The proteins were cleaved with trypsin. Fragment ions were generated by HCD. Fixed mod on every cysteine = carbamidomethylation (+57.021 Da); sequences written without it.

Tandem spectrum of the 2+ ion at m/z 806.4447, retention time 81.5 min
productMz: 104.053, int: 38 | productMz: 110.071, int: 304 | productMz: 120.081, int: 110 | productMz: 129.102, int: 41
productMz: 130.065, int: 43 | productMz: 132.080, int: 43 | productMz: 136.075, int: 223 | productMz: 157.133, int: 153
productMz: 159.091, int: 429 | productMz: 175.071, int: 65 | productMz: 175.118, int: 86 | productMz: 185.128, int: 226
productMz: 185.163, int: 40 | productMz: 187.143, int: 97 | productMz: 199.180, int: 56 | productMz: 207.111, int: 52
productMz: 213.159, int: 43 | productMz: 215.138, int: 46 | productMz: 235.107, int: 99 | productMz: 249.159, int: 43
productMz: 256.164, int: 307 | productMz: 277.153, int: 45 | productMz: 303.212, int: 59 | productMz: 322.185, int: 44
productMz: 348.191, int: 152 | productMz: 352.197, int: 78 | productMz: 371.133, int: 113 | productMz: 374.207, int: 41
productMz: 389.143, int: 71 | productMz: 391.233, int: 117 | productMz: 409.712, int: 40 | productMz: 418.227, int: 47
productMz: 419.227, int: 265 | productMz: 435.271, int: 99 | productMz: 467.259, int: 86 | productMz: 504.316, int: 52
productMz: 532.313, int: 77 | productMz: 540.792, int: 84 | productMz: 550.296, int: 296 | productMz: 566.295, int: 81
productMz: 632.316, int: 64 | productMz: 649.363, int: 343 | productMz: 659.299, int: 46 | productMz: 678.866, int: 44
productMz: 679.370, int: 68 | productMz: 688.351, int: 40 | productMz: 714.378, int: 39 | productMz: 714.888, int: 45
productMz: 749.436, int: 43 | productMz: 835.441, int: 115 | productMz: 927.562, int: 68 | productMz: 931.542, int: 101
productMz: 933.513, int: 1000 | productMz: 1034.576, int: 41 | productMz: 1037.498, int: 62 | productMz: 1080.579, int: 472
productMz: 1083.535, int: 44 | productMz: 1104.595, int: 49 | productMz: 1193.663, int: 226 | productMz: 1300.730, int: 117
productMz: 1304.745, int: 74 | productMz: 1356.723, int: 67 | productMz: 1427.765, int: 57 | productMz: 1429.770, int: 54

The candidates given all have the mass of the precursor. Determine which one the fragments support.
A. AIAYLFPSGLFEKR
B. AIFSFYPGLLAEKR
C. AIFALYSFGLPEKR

Best fit: A

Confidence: very strong
Marked peaks:
* 120.08 = imm(F)
* 136.08 = imm(Y)
* 157.13 = a2
* 175.12 = y1
* 185.13 = b2
* 207.11 = int. AY-CO
* 235.11 = int. AY
* 249.16 = int. YL-CO
* 256.16 = b3
* 277.15 = int. YL
* 303.21 = y2
* 348.19 = int. IAY
* 391.23 = a4
* 419.23 = b4
* 467.26 = y8²⁺
* 504.32 = a5
* 532.31 = b5
* 540.79 = y9²⁺
* 678.87 = y11²⁺
* 679.37 = y11²⁺ iso1
* 714.38 = y12²⁺
* 933.51 = y8
* 1080.58 = y9
* 1193.66 = y10
* 1356.72 = y11
* 1427.77 = y12